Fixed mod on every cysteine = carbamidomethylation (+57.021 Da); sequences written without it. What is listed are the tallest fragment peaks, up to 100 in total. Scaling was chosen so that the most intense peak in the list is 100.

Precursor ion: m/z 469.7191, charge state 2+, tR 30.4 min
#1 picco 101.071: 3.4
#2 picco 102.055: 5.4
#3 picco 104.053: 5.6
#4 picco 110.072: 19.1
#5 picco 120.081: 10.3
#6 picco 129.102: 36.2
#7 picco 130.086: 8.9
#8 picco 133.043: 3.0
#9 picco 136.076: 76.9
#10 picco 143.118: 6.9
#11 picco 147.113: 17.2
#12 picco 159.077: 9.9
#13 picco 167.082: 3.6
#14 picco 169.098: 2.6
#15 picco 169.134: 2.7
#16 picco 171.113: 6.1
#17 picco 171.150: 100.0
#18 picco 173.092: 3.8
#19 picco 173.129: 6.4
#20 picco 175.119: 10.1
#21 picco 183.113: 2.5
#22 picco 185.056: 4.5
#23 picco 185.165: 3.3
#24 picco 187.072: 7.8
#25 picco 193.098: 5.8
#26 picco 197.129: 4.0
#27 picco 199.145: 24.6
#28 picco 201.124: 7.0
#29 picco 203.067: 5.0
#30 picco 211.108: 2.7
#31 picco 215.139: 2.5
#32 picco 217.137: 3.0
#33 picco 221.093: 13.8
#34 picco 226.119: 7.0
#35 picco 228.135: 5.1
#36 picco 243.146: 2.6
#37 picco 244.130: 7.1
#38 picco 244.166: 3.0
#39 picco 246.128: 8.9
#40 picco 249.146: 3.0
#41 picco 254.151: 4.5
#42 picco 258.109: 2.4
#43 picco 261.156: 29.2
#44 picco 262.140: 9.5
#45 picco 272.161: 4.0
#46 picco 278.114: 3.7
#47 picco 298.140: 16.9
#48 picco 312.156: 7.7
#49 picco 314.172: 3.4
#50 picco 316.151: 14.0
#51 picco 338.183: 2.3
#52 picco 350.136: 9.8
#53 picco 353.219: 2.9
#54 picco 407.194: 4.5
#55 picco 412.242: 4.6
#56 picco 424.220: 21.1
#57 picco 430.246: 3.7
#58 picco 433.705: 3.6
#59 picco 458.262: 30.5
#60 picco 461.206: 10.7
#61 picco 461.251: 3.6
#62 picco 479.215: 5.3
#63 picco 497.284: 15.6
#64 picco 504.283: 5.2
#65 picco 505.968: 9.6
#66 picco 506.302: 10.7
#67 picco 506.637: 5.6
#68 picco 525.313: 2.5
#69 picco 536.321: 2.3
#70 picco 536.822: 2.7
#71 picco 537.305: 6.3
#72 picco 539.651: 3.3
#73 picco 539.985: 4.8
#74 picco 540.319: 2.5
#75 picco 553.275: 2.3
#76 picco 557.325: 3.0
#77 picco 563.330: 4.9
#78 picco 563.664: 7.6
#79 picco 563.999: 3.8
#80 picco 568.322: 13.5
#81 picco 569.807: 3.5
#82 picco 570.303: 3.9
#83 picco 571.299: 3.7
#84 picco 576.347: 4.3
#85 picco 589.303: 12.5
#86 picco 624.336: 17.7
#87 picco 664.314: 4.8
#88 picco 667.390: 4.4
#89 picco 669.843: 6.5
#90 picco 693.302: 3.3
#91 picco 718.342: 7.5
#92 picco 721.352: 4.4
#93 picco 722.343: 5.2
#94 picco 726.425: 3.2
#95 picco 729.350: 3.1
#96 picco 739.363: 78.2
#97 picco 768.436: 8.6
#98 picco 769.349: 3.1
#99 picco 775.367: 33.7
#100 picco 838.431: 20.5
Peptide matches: {"YGEMPVDK": "99%"}
Calculated mass: 937.4215 Da | Mass error: +2.3 ppm | Share of listed intensity explained: 30% | Protein match: Scaffold protein ILK (ilk, C0SSX9) | Order taken from the database: P5-V6
Fragment annotation:
102.055 Imm-E
104.053 Imm-M
129.102 y(1)-H2O+
130.086 y(1)-NH3+
136.076 Imm-Y
147.113 y(1)+
193.098 a(2)+
221.093 b(2)+
244.130 y(2)-H2O+
262.140 y(2)+
312.156 int PVD
350.136 b(3)+
458.262 y(4)+
461.206 parent-NH3++
589.303 y(5)+
718.342 y(6)+
775.367 y(7)+
Likely also present: VVDSLYNK, charge 2, m/z 469.25; its peaks: b(2)+ 199.145, y(2)+ 261.156, b(3)+ 314.172, y(3)+ 424.220, y(4)+ 537.305, y(5)+ 624.336, y(6)+ 739.363, y(7)+ 838.431

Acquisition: Sample origin: Cricetulus griseus. A non-antibody-producing CHO-K1GS cell line was grown in shake flasks to compare the proteome of exponential and stationary growth phases. Cells were harvested at 96 h (exponential, n = 4 flasks) and at 168 h (stationary, n = 4 flasks) after seeding. The sample: strain: CHO-K1GS (non-antibody producing); material: cell pellet; medium: CD FortiCHO with 4 mM L-glutamine; treatment: cycloheximide before harvest; dose: 100 µg/ml for 5 min; time: 96 h (exponential phase). Protease: trypsin. The instrument in this experiment was Orbitrap Eclipse; ions were fragmented by HCD.